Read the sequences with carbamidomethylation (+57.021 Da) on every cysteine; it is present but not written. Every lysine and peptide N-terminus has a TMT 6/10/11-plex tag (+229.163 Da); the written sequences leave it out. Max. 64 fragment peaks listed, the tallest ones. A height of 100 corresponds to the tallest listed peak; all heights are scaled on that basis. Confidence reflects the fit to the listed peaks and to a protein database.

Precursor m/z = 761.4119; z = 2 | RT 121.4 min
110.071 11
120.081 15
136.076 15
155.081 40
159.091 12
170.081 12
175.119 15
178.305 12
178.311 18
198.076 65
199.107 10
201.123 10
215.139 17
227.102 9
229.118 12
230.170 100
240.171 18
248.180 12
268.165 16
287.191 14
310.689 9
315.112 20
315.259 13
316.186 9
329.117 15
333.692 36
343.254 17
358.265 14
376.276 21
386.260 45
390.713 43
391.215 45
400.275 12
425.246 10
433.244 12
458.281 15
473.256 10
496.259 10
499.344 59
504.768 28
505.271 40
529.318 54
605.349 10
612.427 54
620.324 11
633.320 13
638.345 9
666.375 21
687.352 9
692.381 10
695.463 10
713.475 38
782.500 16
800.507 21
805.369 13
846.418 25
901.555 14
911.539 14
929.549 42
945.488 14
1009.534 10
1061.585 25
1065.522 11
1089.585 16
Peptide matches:
- GVILTSECPGIF - 99%
Modifications: only the fixed ones
Calculated monoisotopic mass: 1520.8112 Da
Precursor mass error: -1.3 ppm
Matched intensity: 40%
Bonds covered: 8 of 11
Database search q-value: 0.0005
Species: Mus musculus
Cleavage: one end was not made by the enzyme
Peaks accounted for:
ion	m/z
immonium F	120.081
tag ion	230.170
int PGI	268.165
b1	287.191
int CPG	315.112
a2	358.265
b2	386.260
y4	433.244
b3	499.344
b4	612.427
b5-H2O	695.463
b5	713.475
b6-H2O	782.500
b6	800.507
a7	901.555
b7-H2O	911.539
b7	929.549
a8	1061.585
b8	1089.585

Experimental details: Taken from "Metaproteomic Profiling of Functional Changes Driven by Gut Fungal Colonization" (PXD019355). Biological source: Mus musculus. Jejunal tissue lysed by bead-beating, trypsin digested, TMT 6-plex labelled, C18 nanoLC 120 min gradient, Orbitrap Fusion Lumos with MS2 and MS3 (SPS) acquisition. Proteolytic enzyme: trypsin. For these measurements the instrument was Orbitrap Fusion Lumos and fragmentation was done by HCD.